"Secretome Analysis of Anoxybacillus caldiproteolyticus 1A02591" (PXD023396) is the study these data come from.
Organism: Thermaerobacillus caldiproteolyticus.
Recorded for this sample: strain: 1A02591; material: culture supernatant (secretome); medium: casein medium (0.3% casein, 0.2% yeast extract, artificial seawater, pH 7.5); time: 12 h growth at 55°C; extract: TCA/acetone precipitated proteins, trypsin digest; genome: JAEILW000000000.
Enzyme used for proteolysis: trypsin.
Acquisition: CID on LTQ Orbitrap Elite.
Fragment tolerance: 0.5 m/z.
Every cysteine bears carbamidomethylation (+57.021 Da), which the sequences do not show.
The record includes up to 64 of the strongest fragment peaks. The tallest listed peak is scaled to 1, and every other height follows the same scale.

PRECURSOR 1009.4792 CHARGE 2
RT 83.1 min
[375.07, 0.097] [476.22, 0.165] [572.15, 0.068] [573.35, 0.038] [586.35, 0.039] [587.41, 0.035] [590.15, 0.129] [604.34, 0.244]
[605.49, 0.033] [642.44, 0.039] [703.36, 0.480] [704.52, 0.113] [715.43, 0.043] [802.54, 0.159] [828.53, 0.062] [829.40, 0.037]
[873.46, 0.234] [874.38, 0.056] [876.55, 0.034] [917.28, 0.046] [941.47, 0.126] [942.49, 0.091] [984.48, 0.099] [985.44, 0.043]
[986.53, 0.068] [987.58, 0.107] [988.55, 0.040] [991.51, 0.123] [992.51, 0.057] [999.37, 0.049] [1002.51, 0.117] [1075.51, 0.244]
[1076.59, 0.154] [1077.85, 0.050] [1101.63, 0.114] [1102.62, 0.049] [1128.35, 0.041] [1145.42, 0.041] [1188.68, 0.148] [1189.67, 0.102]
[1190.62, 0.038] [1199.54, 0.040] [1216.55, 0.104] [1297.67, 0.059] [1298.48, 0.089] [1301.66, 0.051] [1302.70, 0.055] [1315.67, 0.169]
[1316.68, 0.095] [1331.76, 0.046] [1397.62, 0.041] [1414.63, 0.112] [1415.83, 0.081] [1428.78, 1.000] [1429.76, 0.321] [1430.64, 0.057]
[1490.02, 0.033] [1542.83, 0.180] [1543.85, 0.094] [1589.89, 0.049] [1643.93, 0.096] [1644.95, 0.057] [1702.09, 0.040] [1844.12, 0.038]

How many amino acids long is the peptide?
Peptide length = 18 residues.

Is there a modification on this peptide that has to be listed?
No, there is none to report.

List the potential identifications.
CDVTNPDDVEAVVQTTVR (confidence 0.99)

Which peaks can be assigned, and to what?
b3 375.07, b4 or y4 476.22, b5-H2O 572.15, y5-H2O 586.35, b5 590.15, y5 604.34, y5+i 605.49, y6 703.36, y6+i 704.52, y7 802.54, y8 873.46, y8+i 874.38, b8 917.28, y9-H2O 984.48, y9-H2O+i 985.44, b9-NH3 999.37, y9 1002.51, y10 1101.63, y10+i 1102.62, b10-NH3 1128.35, b10 1145.42, b11 or y11 1216.55, b12-H2O 1297.67, b12-NH3 1298.48, b12 1315.67, b12+i 1316.68, y12 1331.76, b13-NH3 1397.62, b13 1414.63, b13+i 1415.83, y13 1428.78, y13+i 1429.76, y14 1542.83, y14+i 1543.85, y15 1643.93, y15+i 1644.95

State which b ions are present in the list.
b3, b5, b8, b10, b12 and b13.

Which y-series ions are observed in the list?
y5, y6, y7, y8, y9, y10, y12, y13, y14 and y15.